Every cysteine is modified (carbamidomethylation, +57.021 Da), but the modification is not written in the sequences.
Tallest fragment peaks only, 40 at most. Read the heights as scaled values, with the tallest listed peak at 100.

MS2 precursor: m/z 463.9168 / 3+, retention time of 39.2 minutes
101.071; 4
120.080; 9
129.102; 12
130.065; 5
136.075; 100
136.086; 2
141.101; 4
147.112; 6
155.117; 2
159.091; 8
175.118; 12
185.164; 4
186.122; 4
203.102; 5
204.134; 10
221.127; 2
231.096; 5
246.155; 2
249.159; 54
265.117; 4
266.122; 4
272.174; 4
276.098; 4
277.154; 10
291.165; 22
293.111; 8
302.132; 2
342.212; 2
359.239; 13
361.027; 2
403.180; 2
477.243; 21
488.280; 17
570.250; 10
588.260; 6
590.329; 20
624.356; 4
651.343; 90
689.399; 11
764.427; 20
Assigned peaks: 147.112: y1 +K, 204.134: y2 +G, 291.165: y3 +S, 477.243: y4 +W, 590.329: y5 +L, 689.399: y6 +V, 231.096: b2 +TE, 302.132: b3 +A, 403.180: b4 +T, 588.260: b6 +QG, 129.102: y1-H2O, 186.122: y2-H2O, 570.250: b6-H2O, 203.102: a2, 101.071: imm Q, 159.091: imm W
Possible sequences:
* TEATQGLVLWSGK [secure]
PTMs: none
Formula: C62H100N16O20
Precursor error: -1.0 ppm
Matched intensity: 28%
Source protein: Agrin (AGRN, O00468)
Species: Homo sapiens

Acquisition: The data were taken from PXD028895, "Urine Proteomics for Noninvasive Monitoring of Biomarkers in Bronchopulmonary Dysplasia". This one is from Homo sapiens. Conditions of this sample: material: urine; time: within 72 hours of birth; extract: MStern Blotting tryptic digest. Protein cleavage by trypsin. Run on Q Exactive, fragmented with HCD.